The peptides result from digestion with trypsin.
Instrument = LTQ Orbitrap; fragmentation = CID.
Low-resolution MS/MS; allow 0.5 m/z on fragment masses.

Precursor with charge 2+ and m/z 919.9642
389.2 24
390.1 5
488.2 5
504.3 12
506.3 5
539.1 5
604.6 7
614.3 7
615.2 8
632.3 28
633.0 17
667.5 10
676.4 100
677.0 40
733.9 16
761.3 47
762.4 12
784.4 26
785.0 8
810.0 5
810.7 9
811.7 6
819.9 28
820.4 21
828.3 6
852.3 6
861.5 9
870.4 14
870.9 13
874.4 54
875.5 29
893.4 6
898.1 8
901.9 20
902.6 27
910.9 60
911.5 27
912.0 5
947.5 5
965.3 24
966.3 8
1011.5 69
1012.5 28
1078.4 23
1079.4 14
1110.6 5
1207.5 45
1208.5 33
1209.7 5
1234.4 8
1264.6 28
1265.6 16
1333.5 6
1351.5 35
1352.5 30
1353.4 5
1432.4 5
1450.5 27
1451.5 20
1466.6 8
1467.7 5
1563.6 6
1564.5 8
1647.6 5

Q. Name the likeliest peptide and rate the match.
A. {"VTATDSGPVHLEQDITR": 0.99}

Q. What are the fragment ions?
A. 389.2 is y(3), 504.3 is y(4), 761.3 is y(6), 874.4 is y(7), 1011.5 is y(8), 506.3 is y(8)^2+, 1110.6 is y(9), 1264.6 is y(11), 633.0 is y(11)^2+, 1351.5 is y(12), 676.4 is y(12)^2+, 1466.6 is y(13), 733.9 is y(13)^2+, 784.4 is y(14)^2+, 819.9 is y(15)^2+, 870.4 is y(16)^2+, 488.2 is b(5), 828.3 is b(9), 965.3 is b(10), 1078.4 is b(11), 1450.5 is b(14), 1563.6 is b(15), 1333.5 is y(12)-18, 861.5 is y(16)-18^2+, 947.5 is b(10)-18, 1432.4 is b(14)-18, 1647.6 is b(16)-17, 632.3 is y(5) or b(7), 1207.5 is y(10) or b(12), 910.9 is parent-18^2+, 390.1 is y(3) isotope, 762.4 is y(6) isotope, 875.5 is y(7) isotope, 966.3 is b(10) isotope, 1012.5 is y(8) isotope, 1079.4 is b(11) isotope, 1265.6 is y(11) isotope, 1352.5 is y(12) isotope, 1451.5 is b(14) isotope, 1467.7 is y(13) isotope

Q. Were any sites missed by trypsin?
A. None were missed.

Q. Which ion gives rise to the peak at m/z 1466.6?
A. What appears at m/z 1466.6 is y(13), namely the last 13 residues (DSGPVHLEQDITR), charge 1+.

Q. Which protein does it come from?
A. Chaperone protein DnaK (dnaK, Q9HRY2, Halobacterium salinarum), residues 259 to 275.

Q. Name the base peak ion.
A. The ion y(12)^2+ gives the peak at m/z 676.4; it corresponds to the last 12 residues (SGPVHLEQDITR), charge 2+.